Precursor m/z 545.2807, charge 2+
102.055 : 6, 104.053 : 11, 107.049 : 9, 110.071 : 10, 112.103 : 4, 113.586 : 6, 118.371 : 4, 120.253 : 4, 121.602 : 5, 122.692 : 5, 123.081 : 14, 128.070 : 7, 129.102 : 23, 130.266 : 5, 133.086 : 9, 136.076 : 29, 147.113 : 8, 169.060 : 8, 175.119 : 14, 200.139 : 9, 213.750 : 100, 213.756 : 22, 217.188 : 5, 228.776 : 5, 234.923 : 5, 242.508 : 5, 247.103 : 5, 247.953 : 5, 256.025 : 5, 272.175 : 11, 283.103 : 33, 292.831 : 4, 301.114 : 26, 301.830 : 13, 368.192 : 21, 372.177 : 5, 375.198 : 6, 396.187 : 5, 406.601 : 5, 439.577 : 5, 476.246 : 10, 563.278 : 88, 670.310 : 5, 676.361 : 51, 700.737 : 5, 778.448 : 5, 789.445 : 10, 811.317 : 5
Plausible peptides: {"EGNLLSTAER": "99%"}
Molecular formula: C44H76N14O18; Theoretical neutral mass: 1088.5462 Da; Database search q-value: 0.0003; Protein match: Putative OxPP cycle protein OpcA (opcA, P73720); Protein positions: 136-145; Taxon: Synechocystis sp.; Measured neutral mass: 1088.547 Da; Order not shown by the fragments: E1-N3, A8-E9
Peak identities: 102.055 a1; 169.060 b2-H2O; 175.119 y1; 283.103 b3-H2O; 301.114 b3; 375.198 y3; 396.187 b4-H2O; 476.246 y4; 563.278 y5; 676.361 y6; 789.445 y7

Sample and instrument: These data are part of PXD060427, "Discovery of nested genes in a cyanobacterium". The biological material was derived from Synechocystis sp. PCC 6803. The sample: strain: PCC 6803 wild type; material: cells; genotype: wild type carrying rhamnose-inducible FLAG-tagged protein plasmid; medium: CD medium, high-density cultivation; time: 24 h after rhamnose induction; extract: anti-FLAG co-immunoprecipitation eluate. Protease: trypsin. Mass spectrometer used: Q Exactive HF. Peaks come from MaxQuant's processed lists, in which most multiply charged fragments are given as 1+.